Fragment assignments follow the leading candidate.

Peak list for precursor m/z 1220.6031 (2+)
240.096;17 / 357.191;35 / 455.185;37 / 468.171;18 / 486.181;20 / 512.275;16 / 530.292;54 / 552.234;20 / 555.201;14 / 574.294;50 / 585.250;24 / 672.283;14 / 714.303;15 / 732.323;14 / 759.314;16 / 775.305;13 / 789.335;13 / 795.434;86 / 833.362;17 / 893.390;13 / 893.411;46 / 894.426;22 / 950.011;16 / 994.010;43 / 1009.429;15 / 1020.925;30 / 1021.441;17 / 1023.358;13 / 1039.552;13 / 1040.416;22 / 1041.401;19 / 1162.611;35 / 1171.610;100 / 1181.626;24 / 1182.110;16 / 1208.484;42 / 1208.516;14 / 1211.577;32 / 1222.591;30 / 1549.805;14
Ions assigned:
| m/z | ion |
|---|---|
| 530.292 | y5 |
| 893.411 | y8 +PVS(+79.97) |
| 455.185 | b4 |
| 552.234 | b5 +P |
| 512.275 | y5-18 |
| 795.434 | y8-98 |
| 1171.610 | precursor-98^2 |
| 1211.577 | precursor-18^2 |
Call: (-17.03)-QSQQPMKPISPVKDPVS(+79.97)PASQK
Est. probability: 60%
Also possible: anything else 40%
Measured neutral mass: 2439.192 Da

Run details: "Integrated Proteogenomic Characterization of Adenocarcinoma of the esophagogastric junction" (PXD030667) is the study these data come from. organism=Homo sapiens. Enzymatic digestion was performed using trypsin. Run on autoflex.